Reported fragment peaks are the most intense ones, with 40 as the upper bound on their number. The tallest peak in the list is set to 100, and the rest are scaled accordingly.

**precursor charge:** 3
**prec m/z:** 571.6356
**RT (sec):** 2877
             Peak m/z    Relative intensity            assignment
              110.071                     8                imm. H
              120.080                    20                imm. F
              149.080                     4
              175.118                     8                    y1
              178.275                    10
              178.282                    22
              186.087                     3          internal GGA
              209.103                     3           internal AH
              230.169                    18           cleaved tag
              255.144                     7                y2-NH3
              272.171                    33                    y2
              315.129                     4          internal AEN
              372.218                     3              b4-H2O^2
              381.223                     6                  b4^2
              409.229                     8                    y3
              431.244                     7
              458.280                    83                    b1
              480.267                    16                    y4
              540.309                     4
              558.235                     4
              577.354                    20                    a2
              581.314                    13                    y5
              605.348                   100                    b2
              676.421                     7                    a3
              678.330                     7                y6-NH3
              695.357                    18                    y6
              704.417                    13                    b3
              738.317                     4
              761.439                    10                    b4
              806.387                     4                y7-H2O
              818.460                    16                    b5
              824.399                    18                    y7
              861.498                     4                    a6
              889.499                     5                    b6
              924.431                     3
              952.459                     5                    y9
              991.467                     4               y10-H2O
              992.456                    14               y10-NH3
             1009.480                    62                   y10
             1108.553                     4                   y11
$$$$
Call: [TMT6plex]-K[Succinyl]FVGGAENTAHPR
Probability correct: 90%
PTMs: a TMT 6/10/11-plex tag on the N-terminus and succinylation on K1; Chemical formula: C72[13C]4H118N21[15N]O23; Calculated monoisotopic mass: 1711.8845 Da; Matched intensity: 91%; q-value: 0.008; Protein match: Insulin like growth factor binding protein 5 (IGFBP5, A0A8C0P225); Location: 179-191; Order not shown by the fragments: none

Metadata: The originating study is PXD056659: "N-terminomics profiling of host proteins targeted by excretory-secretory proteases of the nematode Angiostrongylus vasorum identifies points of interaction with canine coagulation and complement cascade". Species listed for the study: Canis lupus familiaris and Angiostrongylus vasorum. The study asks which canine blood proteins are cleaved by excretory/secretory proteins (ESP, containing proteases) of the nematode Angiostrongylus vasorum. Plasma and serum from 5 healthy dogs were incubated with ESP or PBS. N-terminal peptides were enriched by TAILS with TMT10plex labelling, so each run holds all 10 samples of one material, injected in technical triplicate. Recorded for this sample: material: plasma (citrate); health: healthy; tmt channels: Angiostrongylus vasorum ESP-treated and PBS control, 5 dogs each; extract: post-polymer N-terminal peptides (TAILS). The digest was prepared with trypsin. Tandem mass spectra were obtained on Orbitrap Fusion Lumos by means of HCD fragmentation.